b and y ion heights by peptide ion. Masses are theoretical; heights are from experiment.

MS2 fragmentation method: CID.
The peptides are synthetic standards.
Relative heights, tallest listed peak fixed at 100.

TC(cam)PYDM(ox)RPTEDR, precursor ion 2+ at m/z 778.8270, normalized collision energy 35
290.146(32.9%)[y2+] 359.138(11.3%)[b3+] 387.199(27.5%)[y6++] 419.188(22.7%)[y3+] 460.716(100.0%)[y7++] 520.236(25.1%)[y4+]
522.202(4.4%)[b4+] 617.289(17.1%)[y5+] 637.229(76.6%)[b5+] 648.288(21.5%)[y10++] 691.771(50.9%)[b11++] 728.303(23.1%)[y11++]
920.425(33.2%)[y7+] 940.365(9.9%)[b7+] 1138.466(4.4%)[b9+] 1198.516(7.1%)[y9+] 1267.508(40.7%)[b10+] 1295.568(4.3%)[y10+]
1382.535(38.3%)[b11+]

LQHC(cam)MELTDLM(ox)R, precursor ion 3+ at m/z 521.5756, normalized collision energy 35
175.119(36.0%)[y1+] 190.108(0.1%)[b3++] 218.123(1.1%)[y3++] 242.150(6.7%)[b2+] 270.123(2.9%)[b4++] 275.636(4.6%)[y4++]
322.154(4.2%)[y2+] 326.160(17.1%)[y5++] 335.644(3.5%)[b5++] 379.209(4.8%)[b3+] 382.702(11.2%)[y6++] 400.165(17.9%)[b6++]
435.238(19.4%)[y3+] 447.223(15.3%)[y7++] 456.707(33.2%)[b7++] 507.231(29.9%)[b8++] 512.744(100.0%)[y8++] 539.240(2.1%)[b4+]
550.265(39.7%)[y4+] 564.744(20.1%)[b9++] 592.759(2.2%)[y9++] 621.286(3.5%)[b10++] 651.313(56.5%)[y5+] 661.289(5.5%)[y10++]
670.280(2.8%)[b5+] 694.804(3.8%)[b11++] 725.318(5.2%)[y11++] 764.397(13.9%)[y6+] 799.323(20.8%)[b6+] 893.440(3.0%)[y7+]
912.407(11.4%)[b7+] 1013.454(1.1%)[b8+] 1128.481(1.1%)[b9+]

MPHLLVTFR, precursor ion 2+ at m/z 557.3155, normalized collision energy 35
175.119(0.4%)[y1+] 229.101(0.9%)[b2+] 240.125(0.3%)[b4++] 296.667(3.1%)[b5++] 318.197(0.1%)[y5++] 322.187(0.8%)[y2+]
346.202(0.7%)[b6++] 366.159(1.1%)[b3+] 423.235(1.5%)[y3+] 443.269(100.0%)[y7++] 470.260(0.7%)[b8++] 479.243(2.1%)[b4+]
491.795(2.5%)[y8++] 522.303(4.1%)[y4+] 592.328(1.6%)[b5+] 635.388(8.0%)[y5+] 691.396(1.0%)[b6+] 748.472(3.2%)[y6+]
792.444(0.6%)[b7+] 885.531(2.5%)[y7+] 939.512(0.4%)[b8+] 982.583(0.6%)[y8+]

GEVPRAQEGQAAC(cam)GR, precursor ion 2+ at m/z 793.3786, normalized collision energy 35
360.166(0.3%)[y7++] 369.698(0.6%)[b7++] 383.193(0.4%)[b4+] 392.171(1.6%)[y3+] 463.208(1.4%)[y4+] 524.235(0.7%)[y10++]
534.245(2.2%)[y5+] 539.294(2.0%)[b5+] 597.797(2.6%)[b12++] 602.286(2.5%)[y11++] 610.331(1.8%)[b6+] 650.812(10.4%)[y12++]
677.812(3.7%)[b13++] 700.347(100.0%)[y13++] 706.323(2.5%)[b14++] 719.325(16.1%)[y7+] 738.389(9.2%)[b7+] 848.368(3.5%)[y8+]
867.432(12.4%)[b8+] 924.453(4.2%)[b9+] 976.427(2.5%)[y9+] 1047.464(11.7%)[y10+] 1052.512(3.3%)[b10+] 1123.549(1.9%)[b11+]
1194.586(3.1%)[b12+] 1300.618(1.7%)[y12+] 1354.617(0.6%)[b13+] 1411.638(0.6%)[b14+]